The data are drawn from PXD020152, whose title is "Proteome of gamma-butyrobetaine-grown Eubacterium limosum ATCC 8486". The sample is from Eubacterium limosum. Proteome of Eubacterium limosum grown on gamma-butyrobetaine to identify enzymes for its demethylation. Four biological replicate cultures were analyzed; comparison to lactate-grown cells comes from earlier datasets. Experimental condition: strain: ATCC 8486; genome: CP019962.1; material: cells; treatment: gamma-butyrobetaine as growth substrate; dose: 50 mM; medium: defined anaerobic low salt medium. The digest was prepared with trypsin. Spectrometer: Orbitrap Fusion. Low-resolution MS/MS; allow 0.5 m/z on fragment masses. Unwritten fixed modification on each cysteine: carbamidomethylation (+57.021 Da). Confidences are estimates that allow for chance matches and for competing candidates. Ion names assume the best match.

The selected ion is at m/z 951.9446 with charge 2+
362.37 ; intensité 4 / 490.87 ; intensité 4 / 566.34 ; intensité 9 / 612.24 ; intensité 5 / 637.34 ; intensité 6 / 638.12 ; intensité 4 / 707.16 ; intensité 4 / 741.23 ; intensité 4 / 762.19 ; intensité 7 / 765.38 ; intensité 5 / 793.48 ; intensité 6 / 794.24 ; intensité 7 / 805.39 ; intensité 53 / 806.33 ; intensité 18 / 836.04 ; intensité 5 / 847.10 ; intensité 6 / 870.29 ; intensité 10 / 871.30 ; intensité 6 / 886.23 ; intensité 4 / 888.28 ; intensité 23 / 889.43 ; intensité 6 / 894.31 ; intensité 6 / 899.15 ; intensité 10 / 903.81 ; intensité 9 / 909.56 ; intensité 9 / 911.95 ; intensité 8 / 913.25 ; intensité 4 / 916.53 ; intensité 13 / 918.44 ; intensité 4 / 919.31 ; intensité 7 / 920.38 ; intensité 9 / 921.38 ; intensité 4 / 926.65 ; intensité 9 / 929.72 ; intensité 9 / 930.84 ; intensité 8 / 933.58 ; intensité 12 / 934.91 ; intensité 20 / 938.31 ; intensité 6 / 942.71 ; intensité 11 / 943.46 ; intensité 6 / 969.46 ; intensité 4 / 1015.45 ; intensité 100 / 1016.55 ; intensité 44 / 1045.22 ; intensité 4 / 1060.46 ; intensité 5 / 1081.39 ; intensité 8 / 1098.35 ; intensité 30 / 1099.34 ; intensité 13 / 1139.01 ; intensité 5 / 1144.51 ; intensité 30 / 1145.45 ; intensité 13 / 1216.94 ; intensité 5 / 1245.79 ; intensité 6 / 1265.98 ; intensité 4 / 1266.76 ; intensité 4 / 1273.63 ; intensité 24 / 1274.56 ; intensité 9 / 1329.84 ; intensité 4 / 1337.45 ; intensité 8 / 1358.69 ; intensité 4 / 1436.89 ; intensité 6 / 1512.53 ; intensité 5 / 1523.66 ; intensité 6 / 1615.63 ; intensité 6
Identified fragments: 566.34 = y4; 612.24 = b5-H2O; 741.23 = b6-H2O; 805.39 = y7; 806.33 = y7+i; 870.29 = b7-H2O; 871.30 = b7-H2O+i; 888.28 = b7; 889.43 = b7+i; 918.44 = y8; 942.71 = p-H2O^2; 1015.45 = y9; 1016.55 = y9+i; 1081.39 = b9-NH3; 1098.35 = b9; 1099.34 = b9+i; 1144.51 = y10; 1145.45 = y10+i; 1273.63 = y11; 1274.56 = y11+i; 1337.45 = b12; 1523.66 = y13; 1615.63 = b14
Peptide: YSESYEEPLPAAYDLR
Confidence: 0.99
Formula: C86H123N19O30 | Monoisotopic mass: 1901.8683 Da | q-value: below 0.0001 | Measured neutral mass: 1901.875 Da | Order not fixed by the main ion series: Y1-E3, S4-Y5, P10-A12, Y13-D14, L15-R16